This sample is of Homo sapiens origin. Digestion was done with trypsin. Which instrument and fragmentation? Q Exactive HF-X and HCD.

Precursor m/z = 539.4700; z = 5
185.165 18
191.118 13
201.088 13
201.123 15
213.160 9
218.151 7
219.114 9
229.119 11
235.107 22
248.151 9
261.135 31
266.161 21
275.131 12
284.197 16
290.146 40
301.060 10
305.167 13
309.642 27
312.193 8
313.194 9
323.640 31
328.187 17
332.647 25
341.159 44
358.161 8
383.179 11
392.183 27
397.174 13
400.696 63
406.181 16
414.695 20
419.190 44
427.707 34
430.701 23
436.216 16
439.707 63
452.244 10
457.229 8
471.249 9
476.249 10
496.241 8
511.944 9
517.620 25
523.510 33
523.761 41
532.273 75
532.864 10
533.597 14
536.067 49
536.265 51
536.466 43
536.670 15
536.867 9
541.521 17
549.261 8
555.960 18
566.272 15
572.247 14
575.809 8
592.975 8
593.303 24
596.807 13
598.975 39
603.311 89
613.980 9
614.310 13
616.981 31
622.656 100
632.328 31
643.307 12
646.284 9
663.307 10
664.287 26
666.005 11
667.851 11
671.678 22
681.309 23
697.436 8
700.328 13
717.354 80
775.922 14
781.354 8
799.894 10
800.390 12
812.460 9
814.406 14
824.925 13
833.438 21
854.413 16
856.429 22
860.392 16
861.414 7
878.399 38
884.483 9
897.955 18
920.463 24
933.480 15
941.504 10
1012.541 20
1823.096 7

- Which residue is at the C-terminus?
  It is arginine (R).

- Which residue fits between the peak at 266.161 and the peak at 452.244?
  It works out to 186.083, which fits tryptophan (W) (residue mass 186.079).

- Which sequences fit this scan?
  HKWNDFAEDSLRVIQHNALEDR - 0.99

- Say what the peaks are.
  int. VI-CO 185.165 | int. FA-CO 191.118 | int. AE 201.088 | int. SL 201.123 | int. VI 213.160 | int. FA 219.114 | b2-H2O 248.151 | b2 266.161 | b4-NH3++ 275.131 | y2 290.146 | b5-NH3++ 332.647 | b5++ 341.159 | int. LED 358.161 | b6-NH3++ 406.181 | b6++ 414.695 | y3 419.190 | y7++ 427.707 | b3 452.244 | y13+++ 517.620 | y4 532.273 | b13+++ 533.597 | p-NH3^5 536.067 | p-NH3^5 isotope 536.265 | p-NH3^5 2nd isotope 536.466 | p-NH3^5 3rd isotope 536.670 | b4-NH3 549.261 | y14+++ 555.960 | b9++ 572.247 | y15+++ 598.975 | y5 603.311 | b15+++ 613.980 | b15+++ isotope 614.310 | y16+++ 622.656 | b5-H2O 663.307 | b5-NH3 664.287 | y17+++ 671.678 | b5 681.309 | y6-NH3 700.328 | y6 717.354 | y13++ 775.922 | b13++ 799.894 | b13++ isotope 800.390 | y14-NH3++ 824.925 | y14++ 833.438 | y7 854.413 | b14++ 856.429 | y15++ 897.955 | b15++ 920.463 | y16++ 933.480

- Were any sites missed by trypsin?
  Yes, 2; the enzyme did not cut after K2 and R12.

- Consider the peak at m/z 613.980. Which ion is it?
  The ion at m/z 613.980 is b15+++, corresponding to the first 15 residues (HKWNDFAEDSLRVIQ), charge 3+.

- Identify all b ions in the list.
  b2, b3, b5, b6, b9, b13, b14 and b15.

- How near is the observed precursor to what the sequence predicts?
  Theory gives m/z 539.4694; the error is then +1.1 ppm.